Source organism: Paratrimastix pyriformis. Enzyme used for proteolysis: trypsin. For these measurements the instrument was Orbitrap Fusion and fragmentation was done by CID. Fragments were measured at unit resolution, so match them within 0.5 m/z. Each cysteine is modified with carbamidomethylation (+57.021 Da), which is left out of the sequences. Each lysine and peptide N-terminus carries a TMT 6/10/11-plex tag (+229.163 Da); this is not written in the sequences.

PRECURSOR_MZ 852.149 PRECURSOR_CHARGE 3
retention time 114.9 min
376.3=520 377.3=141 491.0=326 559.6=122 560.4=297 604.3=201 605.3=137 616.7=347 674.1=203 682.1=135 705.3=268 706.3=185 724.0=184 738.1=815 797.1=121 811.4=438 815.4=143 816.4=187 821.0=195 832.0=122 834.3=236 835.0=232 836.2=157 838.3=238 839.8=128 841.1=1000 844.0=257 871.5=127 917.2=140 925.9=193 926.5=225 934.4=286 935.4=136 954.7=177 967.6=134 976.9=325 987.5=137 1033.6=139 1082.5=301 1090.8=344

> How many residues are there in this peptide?
Number of residues: 16.

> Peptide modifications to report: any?
No, none to report.

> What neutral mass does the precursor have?
2553.425 Da [(m/z − 1.00728) × 3].

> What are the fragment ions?
376.3 = y1, 377.3 = y1 isotope, 604.3 = y3, 616.7 = b7++, 705.3 = y4, 811.4 = b10++, 815.4 = y5-H2O, 934.4 = y6, 935.4 = y6 isotope, 987.5 = b5

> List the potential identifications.
MKTPAMINQFTQTLDK (prob. 0.99)

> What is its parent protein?
60S ribosomal protein L7a (PAPYR_7921, Q3SAE0), residues 74 to 89.

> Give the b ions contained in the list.
b5, b7 and b10.

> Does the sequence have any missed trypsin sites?
No cut occurred after K2, so the count is 1.

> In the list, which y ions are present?
y1, y3, y4 and y6.